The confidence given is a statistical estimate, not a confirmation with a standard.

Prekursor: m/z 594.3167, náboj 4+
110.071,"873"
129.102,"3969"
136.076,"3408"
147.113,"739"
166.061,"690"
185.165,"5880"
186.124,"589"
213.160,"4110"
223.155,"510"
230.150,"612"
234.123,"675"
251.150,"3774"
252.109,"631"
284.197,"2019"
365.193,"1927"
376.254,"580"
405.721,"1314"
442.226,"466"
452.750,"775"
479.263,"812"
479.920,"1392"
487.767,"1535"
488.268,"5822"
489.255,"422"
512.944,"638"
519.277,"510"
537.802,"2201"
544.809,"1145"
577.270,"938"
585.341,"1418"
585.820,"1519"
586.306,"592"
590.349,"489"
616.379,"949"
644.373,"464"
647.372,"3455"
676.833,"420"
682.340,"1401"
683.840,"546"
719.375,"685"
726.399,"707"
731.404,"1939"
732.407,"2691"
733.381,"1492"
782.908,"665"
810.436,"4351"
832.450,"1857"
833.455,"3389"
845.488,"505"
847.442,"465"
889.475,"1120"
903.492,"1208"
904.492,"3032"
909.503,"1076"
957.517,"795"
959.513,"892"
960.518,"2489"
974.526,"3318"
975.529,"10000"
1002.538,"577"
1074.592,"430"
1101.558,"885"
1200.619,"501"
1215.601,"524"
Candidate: LHNPDYGKKPSEVVYGDVTKK 99%
PTMs: none; Elemental formula: C107H168N28O33; Calculated mass: 2373.2329 Da; Error: +2.0 ppm; Explained intensity: 29%; Source protein: DNA-directed RNA polymerase subunit beta' (rpoC, B2UQY1); Taxon: Akkermansia muciniphila; Residues the ladder does not order: L1-H2, P4-D5, Y6-E12, D17-V18, T19-K20
Matched peaks:
110.071 H immonium
129.102 y1-H2O
136.076 Y immonium
147.113 y1
223.155 a2
251.150 b2
365.193 b3
376.254 y3
405.721 y7²⁺
442.226 int. KPSE
489.255 b13³⁺
577.270 b5
590.349 y5
647.372 y6
683.840 b12²⁺
733.381 b13²⁺
782.908 b14²⁺
810.436 y7
909.503 y8
Probable co-eluting peptide: LVAATDAERLK (2+), giving b2 213.160, b3 284.197, y5 616.379, y6 731.404, y7 832.450, y8 903.492, y9 974.526

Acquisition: Origin (species): Akkermansia muciniphila ATCC BAA-835. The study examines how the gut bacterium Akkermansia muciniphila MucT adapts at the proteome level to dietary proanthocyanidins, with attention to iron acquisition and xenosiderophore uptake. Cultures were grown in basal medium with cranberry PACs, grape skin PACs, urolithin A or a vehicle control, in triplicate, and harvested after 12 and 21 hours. Sample details: strain: MucT (ATCC BAA-835); material: cells; medium: basal medium; treatment: vehicle control; time: 12 h. Enzymatic digestion was performed using trypsin. The peptide ions were fragmented by HCD; the mass spectrometer was Orbitrap Exploris 480.